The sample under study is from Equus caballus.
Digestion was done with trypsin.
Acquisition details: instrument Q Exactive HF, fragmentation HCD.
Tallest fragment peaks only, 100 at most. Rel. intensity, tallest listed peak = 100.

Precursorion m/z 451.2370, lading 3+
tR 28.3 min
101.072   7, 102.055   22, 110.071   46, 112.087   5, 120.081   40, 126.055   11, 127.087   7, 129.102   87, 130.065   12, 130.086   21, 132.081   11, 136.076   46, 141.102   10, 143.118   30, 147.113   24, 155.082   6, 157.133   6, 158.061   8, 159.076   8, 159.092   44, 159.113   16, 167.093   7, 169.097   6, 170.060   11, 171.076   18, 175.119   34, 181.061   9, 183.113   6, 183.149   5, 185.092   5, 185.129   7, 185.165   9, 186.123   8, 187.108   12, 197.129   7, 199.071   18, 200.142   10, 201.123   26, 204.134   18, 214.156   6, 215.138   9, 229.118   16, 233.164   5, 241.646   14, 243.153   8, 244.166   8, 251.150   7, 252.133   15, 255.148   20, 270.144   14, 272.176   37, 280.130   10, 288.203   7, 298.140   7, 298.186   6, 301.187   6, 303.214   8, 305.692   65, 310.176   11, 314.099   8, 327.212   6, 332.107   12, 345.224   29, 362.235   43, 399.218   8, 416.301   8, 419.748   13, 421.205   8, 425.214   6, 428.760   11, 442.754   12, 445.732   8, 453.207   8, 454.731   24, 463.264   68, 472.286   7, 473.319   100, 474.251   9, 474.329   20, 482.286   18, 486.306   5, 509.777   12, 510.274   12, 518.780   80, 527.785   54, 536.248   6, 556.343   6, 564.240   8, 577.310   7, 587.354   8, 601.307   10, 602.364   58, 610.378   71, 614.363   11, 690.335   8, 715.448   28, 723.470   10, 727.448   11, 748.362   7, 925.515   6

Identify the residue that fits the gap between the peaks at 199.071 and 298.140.
With a residue mass of 99.068, valine (V) matches the gap of 99.069.

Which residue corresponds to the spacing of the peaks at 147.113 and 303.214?
The interval measures 156.101 and matches arginine (R), residue mass 156.101.

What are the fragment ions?
147.113 y1+ | 303.214 y2+ | 416.301 y3+ | 473.319 y4+ | 610.378 y5+ | 305.692 y5++ | 362.235 y6++ | 419.748 y7++ | 925.515 y8+ | 463.264 y8++ | 527.785 y9++ | 199.071 b2+ | 298.140 b3+ | 129.102 y1-H2O+ | 130.086 y1-NH3+ | 200.142 y3-NH3++ | 518.780 y9-H2O++ | 181.061 b2-H2O+ | 280.130 b3-H2O+ | 171.076 a2+ | 270.144 a3+ | 314.099 int ESD-H2O | 327.212 int GLR | 332.107 int ESD | 453.207 int SDIH | 101.072 imm(Q) | 102.055 imm(E) | 110.071 imm(H) | 112.087 imm(R-NH3)

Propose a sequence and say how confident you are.
#1 [Gln->pyro-Glu]-QSVESDIHGLRK, 99%